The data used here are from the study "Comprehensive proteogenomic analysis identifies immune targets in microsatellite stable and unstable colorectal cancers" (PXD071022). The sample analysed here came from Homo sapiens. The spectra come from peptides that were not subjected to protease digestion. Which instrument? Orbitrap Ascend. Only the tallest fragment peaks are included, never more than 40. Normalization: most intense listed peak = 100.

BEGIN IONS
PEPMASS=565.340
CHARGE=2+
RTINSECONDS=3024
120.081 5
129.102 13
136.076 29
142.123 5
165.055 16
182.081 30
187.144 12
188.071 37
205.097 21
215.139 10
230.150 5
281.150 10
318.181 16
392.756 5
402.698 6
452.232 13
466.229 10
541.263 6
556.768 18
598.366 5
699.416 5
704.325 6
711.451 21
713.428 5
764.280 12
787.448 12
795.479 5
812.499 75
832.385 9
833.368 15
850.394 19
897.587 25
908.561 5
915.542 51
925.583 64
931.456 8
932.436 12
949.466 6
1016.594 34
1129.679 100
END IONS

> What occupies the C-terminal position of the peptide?
Tryptophan, W.

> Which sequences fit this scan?
ITKNKQVLW
Estimated confidence: 99%
Other candidates: -

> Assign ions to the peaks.
187.144 a2; 205.097 y1; 215.139 b2; 230.150 int TK; 318.181 y2; 713.428 b6; 787.448 y6; 795.479 b7-NH3; 812.499 b7; 897.587 a8; 908.561 b8-NH3; 915.542 y7; 925.583 b8; 1016.594 y8; 1129.679 prec

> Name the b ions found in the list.
b2, b6, b7 and b8.

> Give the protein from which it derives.
Signal transducer and activator of transcription 1-alpha/beta (STAT1, P42224), residues 294 to 302.